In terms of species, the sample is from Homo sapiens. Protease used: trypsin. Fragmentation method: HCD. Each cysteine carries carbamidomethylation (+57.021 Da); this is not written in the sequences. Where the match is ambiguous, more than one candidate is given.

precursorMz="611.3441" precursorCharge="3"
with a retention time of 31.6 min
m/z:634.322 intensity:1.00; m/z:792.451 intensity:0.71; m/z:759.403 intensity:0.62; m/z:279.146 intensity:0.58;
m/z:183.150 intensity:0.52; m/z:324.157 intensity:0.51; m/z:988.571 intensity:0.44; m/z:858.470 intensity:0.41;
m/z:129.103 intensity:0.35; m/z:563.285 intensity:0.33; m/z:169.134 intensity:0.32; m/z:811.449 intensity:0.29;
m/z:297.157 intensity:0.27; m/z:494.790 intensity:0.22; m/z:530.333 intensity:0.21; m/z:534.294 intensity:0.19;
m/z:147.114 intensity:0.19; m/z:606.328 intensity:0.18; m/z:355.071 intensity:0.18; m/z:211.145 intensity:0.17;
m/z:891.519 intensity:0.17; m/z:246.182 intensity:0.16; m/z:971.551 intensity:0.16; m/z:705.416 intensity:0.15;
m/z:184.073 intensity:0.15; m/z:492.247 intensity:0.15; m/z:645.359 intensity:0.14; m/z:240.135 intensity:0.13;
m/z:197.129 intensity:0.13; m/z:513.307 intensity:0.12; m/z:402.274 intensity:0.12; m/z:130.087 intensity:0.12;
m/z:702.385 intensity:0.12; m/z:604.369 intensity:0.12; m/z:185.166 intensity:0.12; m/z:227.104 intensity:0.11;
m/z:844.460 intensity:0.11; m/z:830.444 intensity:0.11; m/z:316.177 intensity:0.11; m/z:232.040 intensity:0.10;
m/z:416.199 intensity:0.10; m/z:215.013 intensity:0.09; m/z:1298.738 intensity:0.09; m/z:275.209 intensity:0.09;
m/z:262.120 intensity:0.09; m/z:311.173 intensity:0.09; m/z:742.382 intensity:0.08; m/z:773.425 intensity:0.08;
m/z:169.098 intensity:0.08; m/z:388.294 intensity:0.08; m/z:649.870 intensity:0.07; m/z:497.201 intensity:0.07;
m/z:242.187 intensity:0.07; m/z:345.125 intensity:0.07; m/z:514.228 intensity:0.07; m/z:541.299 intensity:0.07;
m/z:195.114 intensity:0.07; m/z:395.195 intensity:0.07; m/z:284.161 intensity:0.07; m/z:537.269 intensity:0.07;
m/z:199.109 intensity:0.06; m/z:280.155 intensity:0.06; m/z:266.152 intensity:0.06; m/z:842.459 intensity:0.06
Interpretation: PLPPEPAAAPVSTSELKK
Confidence: secure
Also possible: none in contention
Calculated monoisotopic mass: 1831.0091 Da
Error: +0.7 ppm
Share of listed intensity explained: 49%
Backbone bonds with an ion: 12 of 17
Taxon: Homo sapiens
Residues the ladder does not order: P1-L2, P3-E5, P6-A7, S14-E15
Ions assigned: 129.10 y1-H2O | 130.09 y1-NH3 | 147.11 y1 | 183.15 a2 | 211.15 b2 | 240.14 internal PAA | 266.15 internal PVS-H2O | 275.21 y2 | 284.16 internal PVS | 311.17 internal PAAA | 324.16 internal PPE | 388.29 y3 | 395.20 internal PEPA | 492.25 internal PPEPA | 494.79 y9++ | 534.29 b5 | 537.27 internal PEPAAA | 541.30 y16+++ | 563.29 internal PPEPAA | 604.37 y5 | 649.87 y13++ | 702.39 b7 | 705.42 y6 | 773.43 b8 | 792.45 y7 | 811.45 y16++ | 844.46 b9 | 891.52 y8 | 971.55 y9-NH3 | 988.57 y9 | 1298.74 y13